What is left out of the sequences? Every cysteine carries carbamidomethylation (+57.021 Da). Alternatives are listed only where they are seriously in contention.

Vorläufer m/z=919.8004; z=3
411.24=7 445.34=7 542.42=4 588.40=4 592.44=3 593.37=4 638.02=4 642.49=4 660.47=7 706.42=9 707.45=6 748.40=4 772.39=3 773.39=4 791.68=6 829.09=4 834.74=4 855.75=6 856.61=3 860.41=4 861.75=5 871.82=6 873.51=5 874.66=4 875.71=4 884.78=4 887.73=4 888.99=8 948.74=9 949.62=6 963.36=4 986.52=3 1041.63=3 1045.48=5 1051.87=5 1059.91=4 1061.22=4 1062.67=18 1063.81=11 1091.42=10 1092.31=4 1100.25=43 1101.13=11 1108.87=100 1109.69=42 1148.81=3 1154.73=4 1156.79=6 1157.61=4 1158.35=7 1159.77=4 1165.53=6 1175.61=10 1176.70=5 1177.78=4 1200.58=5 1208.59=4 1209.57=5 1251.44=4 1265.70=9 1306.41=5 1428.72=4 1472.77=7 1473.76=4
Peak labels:
y(5)	445.34
y(6)	592.44
y(7)	706.42
y(9)	948.74
y(10)	1062.67
y(11)	1175.61
y(12)(2+)	638.02
y(18)(2+)	986.52
y(20)(2+)	1108.87
b(5)	542.42
b(4)-18	411.24
y(9) isotope	949.62
y(10) isotope	1063.81
ID: EVISLPFFNESGYVLNNQNFGAGLK
Confidence in the match: very strong, 99%
Competing matches: none
Molecular formula: C127H189N31O38
Theoretical neutral mass: 2756.3810 Da
Share of listed intensity explained: 37%
Cleavages seen: 9 of 24
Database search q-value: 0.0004
Neutral mass: 2756.379 Da

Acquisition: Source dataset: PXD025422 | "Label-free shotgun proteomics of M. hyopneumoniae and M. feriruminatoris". The study covers Mesomycoplasma hyopneumoniae 232 and Mycoplasma feriruminatoris. Conditions of this sample: strain: 232; material: cells; medium: Hayflick medium without glucose with 0.5% sodium pyruvate; time: 48 h growth. The protein sample was treated with trypsin for digestion. Fragmentation: CID; instrument: LTQ Orbitrap Velos. Fragment m/z values are accurate only to about 0.5.